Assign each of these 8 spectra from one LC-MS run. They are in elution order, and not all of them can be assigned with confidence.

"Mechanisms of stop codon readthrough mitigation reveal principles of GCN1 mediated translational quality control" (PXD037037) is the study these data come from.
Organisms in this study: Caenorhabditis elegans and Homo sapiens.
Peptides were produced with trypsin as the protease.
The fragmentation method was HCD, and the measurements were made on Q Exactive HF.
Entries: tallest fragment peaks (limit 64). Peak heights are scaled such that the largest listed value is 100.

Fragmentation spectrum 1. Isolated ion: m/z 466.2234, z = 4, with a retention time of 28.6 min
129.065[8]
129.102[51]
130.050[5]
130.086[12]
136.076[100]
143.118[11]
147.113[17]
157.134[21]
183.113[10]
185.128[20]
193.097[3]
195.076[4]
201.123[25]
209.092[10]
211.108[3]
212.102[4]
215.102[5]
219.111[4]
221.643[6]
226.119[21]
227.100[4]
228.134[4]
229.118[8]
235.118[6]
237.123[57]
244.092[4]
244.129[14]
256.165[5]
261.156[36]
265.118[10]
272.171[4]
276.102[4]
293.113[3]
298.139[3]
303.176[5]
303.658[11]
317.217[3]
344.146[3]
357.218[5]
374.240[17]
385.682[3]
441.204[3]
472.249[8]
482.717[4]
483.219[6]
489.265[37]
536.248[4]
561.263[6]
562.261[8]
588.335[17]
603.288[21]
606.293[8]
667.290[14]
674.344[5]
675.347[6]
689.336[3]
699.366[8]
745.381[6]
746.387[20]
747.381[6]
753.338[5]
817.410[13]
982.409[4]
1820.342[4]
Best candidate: AGDKPHM[Oxidation]QTYEVDLNK [near certain]
Peak identities: 129.065 [b2], 129.102 [y1-H2O], 130.086 [y1-NH3], 136.076 [Imm-Y], 147.113 [y1], 201.123 [int(EV-CO)], 211.108 [int(EV-H2O)], 215.102 [int(VD)], 226.119 [b5-H2O²⁺], 228.134 [int(LN)], 229.118 [int(EV)], 235.118 [int(PH)], 237.123 [int(TY-CO)], 244.092 [b3], 244.129 [y2-NH3], 261.156 [y2], 265.118 [int(TY)], 276.102 [int(M[Oxidation]Q)], 293.113 [int(YE)], 303.658 [b6²⁺], 344.146 [int(EVD)], 357.218 [y3-NH3], 374.240 [y3], 441.204 [b8²⁺], 472.249 [y4-NH3], 482.717 [b9-H2O²⁺], 483.219 [b9-NH3²⁺], 489.265 [y4], 588.335 [y5], 606.293 [b6], 689.336 [b7-CH4SO], 699.366 [y6-H2O], 753.338 [b7]
Probably mixed in: LAALEEQR (2+, m/z 465.26): 185.128 [b2], 256.165 [b3], 303.176 [y2], 561.263 [y4], 674.344 [y5], 745.381 [y6]

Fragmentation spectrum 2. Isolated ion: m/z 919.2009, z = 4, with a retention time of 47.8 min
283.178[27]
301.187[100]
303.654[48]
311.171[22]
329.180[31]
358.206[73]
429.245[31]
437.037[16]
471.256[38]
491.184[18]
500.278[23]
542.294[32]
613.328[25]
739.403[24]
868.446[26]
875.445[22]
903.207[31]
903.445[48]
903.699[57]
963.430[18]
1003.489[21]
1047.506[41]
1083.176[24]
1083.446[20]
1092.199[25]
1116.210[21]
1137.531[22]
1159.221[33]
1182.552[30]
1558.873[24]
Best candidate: KAEAAAAAM[Oxidation]ATPARPGEAEDAAERPLQDEPAAAAGPGK [very likely]
Peak identities: 301.187 [y3], 311.171 [b3-H2O], 329.180 [b3], 358.206 [y4], 429.245 [y5], 471.256 [b5], 500.278 [y6], 542.294 [b6], 613.328 [b7], 739.403 [y9], 868.446 [y10], 1003.489 [b11], 1092.199 [y34³⁺], 1182.552 [y37³⁺]

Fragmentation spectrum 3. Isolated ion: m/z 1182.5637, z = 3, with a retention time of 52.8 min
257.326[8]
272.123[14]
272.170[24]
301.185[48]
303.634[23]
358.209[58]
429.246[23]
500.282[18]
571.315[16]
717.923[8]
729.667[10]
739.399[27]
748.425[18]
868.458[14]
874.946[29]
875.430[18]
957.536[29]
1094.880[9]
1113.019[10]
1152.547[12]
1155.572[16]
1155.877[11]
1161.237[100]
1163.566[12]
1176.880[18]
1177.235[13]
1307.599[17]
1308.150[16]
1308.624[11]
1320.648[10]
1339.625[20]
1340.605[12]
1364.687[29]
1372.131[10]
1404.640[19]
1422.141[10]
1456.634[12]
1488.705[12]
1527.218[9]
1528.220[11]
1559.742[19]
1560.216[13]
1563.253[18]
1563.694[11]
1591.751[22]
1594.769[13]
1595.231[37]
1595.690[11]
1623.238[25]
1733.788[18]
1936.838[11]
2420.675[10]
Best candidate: AEAAAAAM[Oxidation]ATPARPGEAEDAAERPLQDEPAAAAGPGK [very likely]
Peak identities: 272.123 [b3], 301.185 [y3], 358.209 [y4], 429.246 [y5], 500.282 [y6], 571.315 [y7], 739.399 [y9], 868.458 [y10], 874.946 [y18²⁺], 1113.019 [b23²⁺], 1152.547 [b24-H2O²⁺], 1161.237 [p-CH4SO³⁺], 1176.880 [p-NH3³⁺], 1339.625 [b27²⁺], 1594.769 [b33²⁺], 1623.238 [b34²⁺]

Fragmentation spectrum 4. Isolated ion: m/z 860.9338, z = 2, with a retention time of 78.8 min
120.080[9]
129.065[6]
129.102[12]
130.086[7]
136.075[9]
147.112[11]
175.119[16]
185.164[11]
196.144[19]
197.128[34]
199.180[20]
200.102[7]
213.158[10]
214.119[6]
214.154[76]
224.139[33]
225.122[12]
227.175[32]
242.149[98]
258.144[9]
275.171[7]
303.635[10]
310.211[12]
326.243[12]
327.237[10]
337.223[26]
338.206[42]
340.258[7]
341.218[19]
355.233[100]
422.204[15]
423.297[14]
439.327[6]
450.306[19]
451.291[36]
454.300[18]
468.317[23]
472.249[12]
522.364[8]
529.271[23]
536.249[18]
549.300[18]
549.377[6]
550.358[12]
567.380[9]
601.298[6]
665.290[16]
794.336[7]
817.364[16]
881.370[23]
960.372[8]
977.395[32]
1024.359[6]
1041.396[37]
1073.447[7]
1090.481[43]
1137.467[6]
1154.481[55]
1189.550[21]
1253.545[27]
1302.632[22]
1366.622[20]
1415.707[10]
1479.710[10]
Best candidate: QLILVLC[Carbamidomethyl]SEENM[Oxidation]QK [near certain]
Peak identities: 129.102 [y1-H2O], 130.086 [y1-NH3], 147.112 [y1], 185.164 [int(LV-CO)], 199.180 [int(LI-CO)], 213.158 [int(LV)], 214.154 [a2], 224.139 [b2-H2O], 225.122 [b2-NH3], 227.175 [int(LI)], 242.149 [b2], 258.144 [y2-NH3], 275.171 [y2], 326.243 [int(ILV)], 327.237 [a3], 337.223 [b3-H2O], 338.206 [b3-NH3], 340.258 [int(LIL)], 355.233 [b3], 422.204 [y3], 439.327 [int(LILV)], 450.306 [b4-H2O], 451.291 [b4-NH3], 468.317 [b4], 472.249 [y4-CH4SO], 536.249 [y4], 549.377 [b5-H2O], 550.358 [b5-NH3], 567.380 [b5], 665.290 [y5], 794.336 [y6], 817.364 [y7-CH4SO], 881.370 [y7], 977.395 [y8-CH4SO], 1024.359 [y8-NH3], 1041.396 [y8], 1090.481 [y9-CH4SO], 1154.481 [y9], 1189.550 [y10-CH4SO], 1253.545 [y10], 1302.632 [y11-CH4SO], 1366.622 [y11], 1479.710 [y12]

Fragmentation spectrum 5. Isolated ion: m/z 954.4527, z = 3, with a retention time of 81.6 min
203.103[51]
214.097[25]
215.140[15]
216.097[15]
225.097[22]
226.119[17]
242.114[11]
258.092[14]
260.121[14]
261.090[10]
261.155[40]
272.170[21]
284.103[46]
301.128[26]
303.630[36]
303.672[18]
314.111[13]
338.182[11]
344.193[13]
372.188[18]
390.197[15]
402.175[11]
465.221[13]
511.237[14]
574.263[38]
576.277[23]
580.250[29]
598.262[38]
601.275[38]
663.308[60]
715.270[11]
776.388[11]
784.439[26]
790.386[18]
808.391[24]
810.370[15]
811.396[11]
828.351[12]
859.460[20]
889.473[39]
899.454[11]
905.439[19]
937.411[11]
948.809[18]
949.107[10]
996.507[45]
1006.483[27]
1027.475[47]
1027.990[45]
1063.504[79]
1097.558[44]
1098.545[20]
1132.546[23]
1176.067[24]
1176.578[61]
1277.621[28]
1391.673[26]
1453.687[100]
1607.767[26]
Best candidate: EMLHSPLPC[Carbamidomethyl]TGGKPSGDTPDVFISYR [very likely]
Peak identities: 216.097 [int(TGG)], 242.114 [int(PSG)], 261.090 [b2], 338.182 [y2], 344.193 [int(TGGK)], 511.237 [b4], 580.250 [b5-H2O], 598.262 [b5], 601.275 [int(PC[Carbamidomethyl]TGGK)], 784.439 [y6], 790.386 [b7-H2O], 808.391 [b7], 811.396 [y15-NH3²⁺], 899.454 [y7], 905.439 [b8], 996.507 [y8], 1027.475 [y19²⁺], 1097.558 [y9], 1132.546 [y21²⁺], 1176.067 [y22²⁺], 1453.687 [y13]
Probably mixed in: WNTDNTLGTEISWENK (2+, m/z 954.44): 261.155 [y2], 301.128 [b2], 390.197 [y3], 402.175 [b3], 576.277 [y4], 663.308 [y5], 776.388 [y6], 1006.483 [y8], 1063.504 [y9], 1176.578 [y10], 1277.621 [y11], 1391.673 [y12]

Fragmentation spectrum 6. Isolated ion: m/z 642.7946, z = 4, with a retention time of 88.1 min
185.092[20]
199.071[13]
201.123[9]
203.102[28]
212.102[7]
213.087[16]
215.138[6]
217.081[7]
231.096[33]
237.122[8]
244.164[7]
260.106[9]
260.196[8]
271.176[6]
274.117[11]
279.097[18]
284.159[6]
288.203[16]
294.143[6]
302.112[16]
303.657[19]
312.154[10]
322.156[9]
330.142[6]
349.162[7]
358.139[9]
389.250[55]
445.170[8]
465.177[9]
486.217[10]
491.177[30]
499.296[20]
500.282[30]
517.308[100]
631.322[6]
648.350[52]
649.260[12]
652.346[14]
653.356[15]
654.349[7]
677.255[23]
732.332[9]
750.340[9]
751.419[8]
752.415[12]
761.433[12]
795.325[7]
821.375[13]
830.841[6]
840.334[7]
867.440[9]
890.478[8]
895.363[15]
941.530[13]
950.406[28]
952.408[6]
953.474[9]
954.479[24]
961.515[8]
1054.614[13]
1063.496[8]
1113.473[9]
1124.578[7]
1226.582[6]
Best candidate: ETYDWYPNHHTYAELMQTLR [very likely]
Peak identities: 203.102 [a2], 212.102 [int(PN)], 213.087 [b2-H2O], 215.138 [int(TL)], 231.096 [b2], 260.106 [int(MQ)], 271.176 [y2-NH3], 274.117 [int(DW-CO)], 279.097 [int(YD)], 288.203 [y2], 302.112 [int(DW)], 349.162 [int(PNH)], 389.250 [y3], 465.177 [int(YDW)], 486.217 [int(PNHH)], 491.177 [b4-H2O], 499.296 [y4-H2O], 500.282 [y4-NH3], 517.308 [y4], 631.322 [y5-NH3], 648.350 [y5], 677.255 [b5-H2O], 761.433 [y6], 795.325 [b12-H2O²⁺], 830.841 [b13-H2O²⁺], 890.478 [y7], 895.363 [b14-H2O²⁺], 961.515 [y8], 1124.578 [y9]

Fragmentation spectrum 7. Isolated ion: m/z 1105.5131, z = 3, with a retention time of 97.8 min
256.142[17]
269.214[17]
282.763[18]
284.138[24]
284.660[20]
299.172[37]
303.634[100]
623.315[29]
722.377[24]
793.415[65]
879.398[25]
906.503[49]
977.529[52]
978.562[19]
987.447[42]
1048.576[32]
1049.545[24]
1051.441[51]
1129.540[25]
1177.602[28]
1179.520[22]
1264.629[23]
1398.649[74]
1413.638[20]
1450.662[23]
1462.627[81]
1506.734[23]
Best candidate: VHLDSAVALAAESPVNMM[Oxidation]PWQGDTNNM[Oxidation]IDR [toss-up] or VHLDSAVALAAESPVNM[Oxidation]MPWQGDTNNM[Oxidation]IDR [toss-up]
The peaks do not settle the modification site.
Peak identities (top candidate): 256.142 [int(PW-CO)], 284.138 [int(PW)], 623.315 [b6], 722.377 [b7], 793.415 [b8], 879.398 [y7], 906.503 [b9], 977.529 [b10], 987.447 [y9-CH4SO], 1048.576 [b11], 1051.441 [y9], 1177.602 [b12], 1179.520 [y10], 1264.629 [b13], 1462.627 [y12]

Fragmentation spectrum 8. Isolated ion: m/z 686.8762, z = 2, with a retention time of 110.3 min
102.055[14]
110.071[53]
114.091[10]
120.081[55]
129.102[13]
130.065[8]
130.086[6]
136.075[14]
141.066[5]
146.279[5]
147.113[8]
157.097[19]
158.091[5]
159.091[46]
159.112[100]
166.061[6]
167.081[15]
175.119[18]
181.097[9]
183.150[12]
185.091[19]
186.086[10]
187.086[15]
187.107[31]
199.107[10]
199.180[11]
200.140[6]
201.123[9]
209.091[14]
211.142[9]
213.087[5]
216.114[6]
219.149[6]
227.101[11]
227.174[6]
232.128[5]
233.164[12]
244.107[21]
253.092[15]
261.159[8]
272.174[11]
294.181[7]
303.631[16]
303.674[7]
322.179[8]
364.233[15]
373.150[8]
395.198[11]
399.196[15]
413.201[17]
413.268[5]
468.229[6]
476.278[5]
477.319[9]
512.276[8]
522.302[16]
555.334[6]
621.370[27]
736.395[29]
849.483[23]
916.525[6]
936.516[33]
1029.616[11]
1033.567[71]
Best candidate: EPLPSLDVFLSR [near certain]
Peak identities: 102.055 [a1], 120.081 [Imm-F], 158.091 [y1-NH3], 175.119 [y1], 199.107 [a2], 209.091 [b2-H2O], 227.101 [b2], 322.179 [b3-H2O], 413.201 [int(PSLD)], 522.302 [y4], 621.370 [y5], 736.395 [y6], 849.483 [y7], 936.516 [y8], 1033.567 [y9]